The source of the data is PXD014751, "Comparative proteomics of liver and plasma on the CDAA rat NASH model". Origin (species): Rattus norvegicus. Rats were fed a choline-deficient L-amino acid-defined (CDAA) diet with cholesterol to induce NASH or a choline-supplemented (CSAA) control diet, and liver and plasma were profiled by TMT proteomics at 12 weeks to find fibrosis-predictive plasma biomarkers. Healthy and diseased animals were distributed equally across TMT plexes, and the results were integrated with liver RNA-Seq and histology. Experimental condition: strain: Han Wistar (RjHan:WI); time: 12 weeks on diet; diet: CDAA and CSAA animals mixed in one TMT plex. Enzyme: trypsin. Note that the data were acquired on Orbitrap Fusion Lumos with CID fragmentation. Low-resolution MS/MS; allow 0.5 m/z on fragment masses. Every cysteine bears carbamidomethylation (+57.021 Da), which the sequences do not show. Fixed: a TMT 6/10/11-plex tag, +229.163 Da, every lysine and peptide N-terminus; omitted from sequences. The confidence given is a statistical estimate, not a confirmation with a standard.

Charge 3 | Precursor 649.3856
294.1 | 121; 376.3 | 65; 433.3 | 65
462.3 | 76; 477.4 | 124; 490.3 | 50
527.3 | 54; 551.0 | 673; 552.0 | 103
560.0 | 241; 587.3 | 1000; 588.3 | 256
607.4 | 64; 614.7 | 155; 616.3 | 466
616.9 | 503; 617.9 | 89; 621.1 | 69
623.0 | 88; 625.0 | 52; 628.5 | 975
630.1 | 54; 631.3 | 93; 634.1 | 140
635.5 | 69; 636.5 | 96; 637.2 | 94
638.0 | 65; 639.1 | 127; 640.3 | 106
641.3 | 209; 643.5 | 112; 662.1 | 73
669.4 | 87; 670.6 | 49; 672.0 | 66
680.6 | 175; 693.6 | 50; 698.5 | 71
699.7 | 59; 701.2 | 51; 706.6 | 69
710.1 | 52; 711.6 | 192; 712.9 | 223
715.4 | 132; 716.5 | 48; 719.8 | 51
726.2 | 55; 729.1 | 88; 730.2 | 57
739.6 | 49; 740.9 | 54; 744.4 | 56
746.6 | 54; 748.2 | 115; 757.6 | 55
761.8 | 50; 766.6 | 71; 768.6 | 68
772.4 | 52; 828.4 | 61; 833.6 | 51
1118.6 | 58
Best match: ALIAASQSFLQPGGK (0.99)
Monoisotopic mass: 1945.1402 Da
Mass error: -2.7 ppm
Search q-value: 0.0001
Measured neutral mass: 1945.135 Da
Peptide ends: one end was not made by the enzyme
Order not fixed by the main ion series: A1-I3, S6-F9
Fragment annotation: y1+ +K = 376.3, y2+ +G = 433.3, y3+ +G = 490.3, y4+ +P = 587.3, y4++ = 294.1, y5+ +Q = 715.4, y6+ +L = 828.4, b3+ +ALI = 527.3, b5+ +AA = 669.4, b9+ = 1118.6, b9++ = 560.0, b10++ +L = 616.3, b11++ +Q = 680.6, b12++ +P = 729.1, b13++ +G = 757.6, y5-NH3+ = 698.5, b8-H2O++ = 477.4, b9-H2O++ = 551.0, precursor-H2O+++ = 643.5, y4+ 13C = 588.3, y5+ 13C = 716.5